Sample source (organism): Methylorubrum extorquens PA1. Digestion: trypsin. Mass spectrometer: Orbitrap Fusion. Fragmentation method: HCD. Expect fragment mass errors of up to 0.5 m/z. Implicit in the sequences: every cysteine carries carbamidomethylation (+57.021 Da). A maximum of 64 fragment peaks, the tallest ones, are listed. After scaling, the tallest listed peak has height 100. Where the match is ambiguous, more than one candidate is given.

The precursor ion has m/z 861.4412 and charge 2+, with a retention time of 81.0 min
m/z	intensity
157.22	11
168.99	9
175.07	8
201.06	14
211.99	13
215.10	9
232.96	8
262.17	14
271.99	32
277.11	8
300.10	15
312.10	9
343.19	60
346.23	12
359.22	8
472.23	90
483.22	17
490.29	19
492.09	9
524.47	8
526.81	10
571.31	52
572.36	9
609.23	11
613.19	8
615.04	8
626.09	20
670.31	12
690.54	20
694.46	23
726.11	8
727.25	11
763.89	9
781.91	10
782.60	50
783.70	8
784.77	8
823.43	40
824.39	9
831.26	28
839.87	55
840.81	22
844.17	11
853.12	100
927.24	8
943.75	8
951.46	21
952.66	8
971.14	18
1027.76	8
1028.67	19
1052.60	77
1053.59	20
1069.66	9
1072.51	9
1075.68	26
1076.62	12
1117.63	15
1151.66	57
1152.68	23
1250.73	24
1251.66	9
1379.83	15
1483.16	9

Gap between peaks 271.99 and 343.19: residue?
Delta = 71.20; match: alanine (A) (residue mass 71.04).

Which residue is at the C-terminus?
R = arginine.

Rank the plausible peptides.
[Carbamyl]-DLAEVVTKEGFSVER
How sure: highly likely, 85%
Other candidates: something else, less likely, 15%

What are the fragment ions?
472.23 b(4), 1052.60 y(9), 343.19 b(3), 1151.66 y(10), 571.31 b(5), 782.60 y(14) 2+, 823.43 y(7), 271.99 b(2), 1250.73 y(11), 1152.68 y(10) isotope, 694.46 y(6), 951.46 y(8), 1053.59 y(9) isotope, 626.09 y(11) 2+, 690.54 y(12) 2+, 1028.67 b(9), 490.29 y(4), 1379.83 y(12), 670.31 b(6), 157.22 y(1)-H2O, 526.81 y(9) 2+, 572.36 b(5) isotope, 824.39 y(7) isotope, 1251.66 y(11) isotope, 726.11 y(13) 2+, 175.07 y(1)

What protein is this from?
Large ribosomal subunit protein bL9 (rplI, A9W8G1), residues 97 to 111.

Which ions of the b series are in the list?
b2, b3, b4, b5, b6 and b9.